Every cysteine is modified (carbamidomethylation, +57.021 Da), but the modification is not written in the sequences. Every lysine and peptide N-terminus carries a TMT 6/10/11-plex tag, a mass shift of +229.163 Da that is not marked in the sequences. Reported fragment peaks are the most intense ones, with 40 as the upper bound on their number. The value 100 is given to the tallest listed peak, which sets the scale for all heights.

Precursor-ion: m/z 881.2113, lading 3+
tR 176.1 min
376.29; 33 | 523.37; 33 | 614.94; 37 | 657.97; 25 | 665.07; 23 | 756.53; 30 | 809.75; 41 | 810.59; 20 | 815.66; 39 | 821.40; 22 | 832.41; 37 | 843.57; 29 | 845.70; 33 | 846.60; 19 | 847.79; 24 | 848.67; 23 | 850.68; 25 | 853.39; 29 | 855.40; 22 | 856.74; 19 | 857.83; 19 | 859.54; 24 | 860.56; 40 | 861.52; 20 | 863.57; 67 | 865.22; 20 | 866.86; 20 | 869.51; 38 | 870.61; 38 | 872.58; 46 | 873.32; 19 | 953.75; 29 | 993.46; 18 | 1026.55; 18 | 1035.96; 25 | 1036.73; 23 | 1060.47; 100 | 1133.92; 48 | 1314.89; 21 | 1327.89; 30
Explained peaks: [(376.29, "y1"), (523.37, "y2"), (657.97, "y10²⁺"), (809.75, "y13²⁺"), (953.75, "b16²⁺"), (1060.47, "b18²⁺"), (1133.92, "b19²⁺"), (1314.89, "y10"), (1327.89, "b10")]
Putative IDs: {"QIQIAQLFGVPVVVALNVFK": "toss-up"}
Measured neutral mass: 2640.612 Da

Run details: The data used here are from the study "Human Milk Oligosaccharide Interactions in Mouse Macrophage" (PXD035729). The material is from Mus musculus. Sample conditions: strain: RAW 264.7; material: macrophage cells; extract: streptavidin enrichment of probe-crosslinked proteins. The proteins had been digested by trypsin. Fragmentation = CID. The fragment scans are low resolution (about ±0.5 m/z).